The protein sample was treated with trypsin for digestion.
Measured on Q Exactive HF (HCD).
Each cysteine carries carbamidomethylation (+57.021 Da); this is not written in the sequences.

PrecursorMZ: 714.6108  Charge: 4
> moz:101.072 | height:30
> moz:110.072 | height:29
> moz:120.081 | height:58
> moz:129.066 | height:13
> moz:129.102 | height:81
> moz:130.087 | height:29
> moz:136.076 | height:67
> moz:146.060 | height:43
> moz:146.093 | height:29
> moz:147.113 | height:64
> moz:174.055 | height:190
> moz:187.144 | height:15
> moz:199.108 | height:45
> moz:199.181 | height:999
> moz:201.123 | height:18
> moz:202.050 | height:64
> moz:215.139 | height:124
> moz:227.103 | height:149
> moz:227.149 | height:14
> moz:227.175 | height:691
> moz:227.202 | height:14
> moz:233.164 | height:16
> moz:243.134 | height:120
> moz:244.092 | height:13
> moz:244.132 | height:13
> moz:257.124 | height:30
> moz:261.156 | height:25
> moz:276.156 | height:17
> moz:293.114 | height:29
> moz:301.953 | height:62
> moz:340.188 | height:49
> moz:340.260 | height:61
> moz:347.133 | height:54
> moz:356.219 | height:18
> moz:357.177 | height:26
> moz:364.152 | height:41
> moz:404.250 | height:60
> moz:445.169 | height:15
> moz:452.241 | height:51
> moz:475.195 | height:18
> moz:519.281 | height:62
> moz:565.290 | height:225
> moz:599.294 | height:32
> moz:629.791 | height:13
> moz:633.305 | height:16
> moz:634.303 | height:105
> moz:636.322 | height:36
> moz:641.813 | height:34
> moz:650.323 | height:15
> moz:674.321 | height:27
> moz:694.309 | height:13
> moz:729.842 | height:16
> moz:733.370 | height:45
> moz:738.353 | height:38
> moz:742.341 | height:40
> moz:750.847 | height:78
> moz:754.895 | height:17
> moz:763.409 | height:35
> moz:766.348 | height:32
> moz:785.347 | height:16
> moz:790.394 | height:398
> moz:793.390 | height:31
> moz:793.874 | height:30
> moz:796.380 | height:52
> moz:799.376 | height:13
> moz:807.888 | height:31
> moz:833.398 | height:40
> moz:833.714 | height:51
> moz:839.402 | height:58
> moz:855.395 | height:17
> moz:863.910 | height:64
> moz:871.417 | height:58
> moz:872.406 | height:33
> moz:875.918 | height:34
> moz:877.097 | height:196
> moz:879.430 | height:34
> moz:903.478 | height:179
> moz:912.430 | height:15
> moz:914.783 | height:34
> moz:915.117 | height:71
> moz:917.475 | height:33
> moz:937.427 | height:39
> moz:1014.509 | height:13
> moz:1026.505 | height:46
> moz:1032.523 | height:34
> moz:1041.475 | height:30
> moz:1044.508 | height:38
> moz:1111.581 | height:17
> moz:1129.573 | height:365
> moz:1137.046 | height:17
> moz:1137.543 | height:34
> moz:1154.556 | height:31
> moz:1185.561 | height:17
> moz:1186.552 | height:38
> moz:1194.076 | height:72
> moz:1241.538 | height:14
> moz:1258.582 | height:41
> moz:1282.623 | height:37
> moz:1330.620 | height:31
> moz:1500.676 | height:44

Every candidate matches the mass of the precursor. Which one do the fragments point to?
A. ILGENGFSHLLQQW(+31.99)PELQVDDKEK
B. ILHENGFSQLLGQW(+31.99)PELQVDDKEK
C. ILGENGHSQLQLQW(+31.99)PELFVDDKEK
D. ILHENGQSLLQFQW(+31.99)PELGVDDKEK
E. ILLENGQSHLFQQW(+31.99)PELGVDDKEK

ILLENGQSHLFQQW(+31.99)PELGVDDKEK, listed as E. Number of matched b and y ions: 10 for A, 11 for B, 10 for C, 21 for D and 26 for E.

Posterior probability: 90%
Marked peaks: [(101.072, "Q immonium"), (110.072, "H immonium"), (120.081, "F immonium"), (129.102, "y1-H2O"), (130.087, "y1-NH3"), (147.113, "y1"), (199.108, "int(PE-CO)"), (199.181, "a2"), (215.139, "int(LE-CO)"), (227.103, "int(PE)"), (227.175, "b2"), (243.134, "int(LE)"), (244.092, "int(EN)"), (257.124, "int(QQ)"), (276.156, "y2"), (340.188, "int(PEL)"), (340.260, "b3"), (347.133, "int(QW(+31.99))"), (356.219, "int(LLE)"), (357.177, "int(LEN)"), (404.250, "y3"), (445.169, "int(W(+31.99)PE)"), (452.241, "y8 2+"), (475.195, "int(QQW(+31.99))"), (519.281, "y4"), (565.290, "y10 2+"), (634.303, "y5"), (674.321, "y11 2+"), (729.842, "y12-NH3 2+"), (733.370, "y6"), (738.353, "y12 2+"), (754.895, "b13 2+"), (790.394, "y7"), (793.874, "y13-NH3 2+"), (796.380, "y20 3+"), (839.402, "y21 3+"), (875.918, "y14 2+"), (877.097, "y22 3+"), (903.478, "y8"), (914.783, "y23 3+"), (915.117, "y23 3+ iso1"), (1014.509, "y9-H2O"), (1032.523, "y9"), (1044.508, "y17 2+"), (1129.573, "y10"), (1137.046, "y19 2+"), (1137.543, "y19 2+ iso1"), (1185.561, "y20-NH3 2+"), (1194.076, "y20 2+"), (1258.582, "y21 2+"), (1330.620, "y11-NH3")]